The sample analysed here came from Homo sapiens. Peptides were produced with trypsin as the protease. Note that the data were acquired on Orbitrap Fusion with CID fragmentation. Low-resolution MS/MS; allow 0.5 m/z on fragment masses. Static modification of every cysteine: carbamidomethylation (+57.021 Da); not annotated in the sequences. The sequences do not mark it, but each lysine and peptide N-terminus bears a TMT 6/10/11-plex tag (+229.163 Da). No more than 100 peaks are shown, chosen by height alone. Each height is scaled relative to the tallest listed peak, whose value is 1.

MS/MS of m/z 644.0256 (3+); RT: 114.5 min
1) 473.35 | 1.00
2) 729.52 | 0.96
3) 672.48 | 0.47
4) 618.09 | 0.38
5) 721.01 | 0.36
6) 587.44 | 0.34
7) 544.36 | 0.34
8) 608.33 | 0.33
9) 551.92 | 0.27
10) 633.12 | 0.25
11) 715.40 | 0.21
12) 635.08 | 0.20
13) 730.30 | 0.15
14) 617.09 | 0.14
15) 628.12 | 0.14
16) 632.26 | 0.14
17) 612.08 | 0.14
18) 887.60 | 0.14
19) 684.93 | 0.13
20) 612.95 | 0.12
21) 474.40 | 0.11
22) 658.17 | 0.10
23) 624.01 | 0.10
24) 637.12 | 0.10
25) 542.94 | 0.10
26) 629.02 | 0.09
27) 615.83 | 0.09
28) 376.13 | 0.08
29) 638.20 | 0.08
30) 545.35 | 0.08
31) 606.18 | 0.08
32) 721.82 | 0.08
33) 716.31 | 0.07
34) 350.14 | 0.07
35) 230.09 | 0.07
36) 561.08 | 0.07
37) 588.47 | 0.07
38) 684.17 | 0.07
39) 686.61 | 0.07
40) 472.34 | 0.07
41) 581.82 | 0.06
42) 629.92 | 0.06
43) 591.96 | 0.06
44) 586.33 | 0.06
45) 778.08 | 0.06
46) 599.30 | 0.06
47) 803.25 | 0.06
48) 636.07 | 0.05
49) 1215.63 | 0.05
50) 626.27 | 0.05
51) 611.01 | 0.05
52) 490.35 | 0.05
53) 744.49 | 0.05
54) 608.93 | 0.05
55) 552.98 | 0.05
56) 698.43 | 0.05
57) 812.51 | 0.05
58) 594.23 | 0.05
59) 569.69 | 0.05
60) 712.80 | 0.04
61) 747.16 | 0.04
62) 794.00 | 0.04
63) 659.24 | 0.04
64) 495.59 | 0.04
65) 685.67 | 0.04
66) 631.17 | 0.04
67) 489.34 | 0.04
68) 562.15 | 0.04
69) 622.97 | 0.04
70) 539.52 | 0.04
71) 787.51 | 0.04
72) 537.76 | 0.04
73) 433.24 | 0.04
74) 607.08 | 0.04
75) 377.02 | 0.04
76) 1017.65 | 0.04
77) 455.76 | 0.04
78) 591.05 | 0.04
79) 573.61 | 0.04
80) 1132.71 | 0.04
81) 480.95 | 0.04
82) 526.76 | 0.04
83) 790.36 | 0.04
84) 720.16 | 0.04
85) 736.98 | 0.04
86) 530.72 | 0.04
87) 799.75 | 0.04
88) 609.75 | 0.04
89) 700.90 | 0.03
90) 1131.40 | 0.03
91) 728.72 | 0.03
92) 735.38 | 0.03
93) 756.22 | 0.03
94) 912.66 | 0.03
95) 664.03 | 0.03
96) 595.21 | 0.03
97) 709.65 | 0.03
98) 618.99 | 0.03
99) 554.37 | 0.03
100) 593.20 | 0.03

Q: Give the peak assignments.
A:
376.13 → y1 +K
473.35 → y2 +P
587.44 → y3 +N
715.40 → y4 +Q
887.60 → b5
551.92 → b7++ +SQ
1215.63 → b8 +L
608.33 → b8++
672.48 → b9++ +Q
729.52 → b10++ +N
542.94 → b7-H2O++
474.40 → y2 M+1
588.47 → y3 M+1
716.31 → y4 M+1

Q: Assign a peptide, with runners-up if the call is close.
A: FHELMSQLQNPK
Match confidence: 0.99

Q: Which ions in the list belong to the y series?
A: y1, y2, y3 and y4.

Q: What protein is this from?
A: GTP-binding protein 10 (GTPBP10, A4D1E9), residues 289 to 300.

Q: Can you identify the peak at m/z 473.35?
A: m/z 473.35 is due to y2, that is, the last 2 residues (PK), charge 1+.

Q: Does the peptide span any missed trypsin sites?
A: It has none.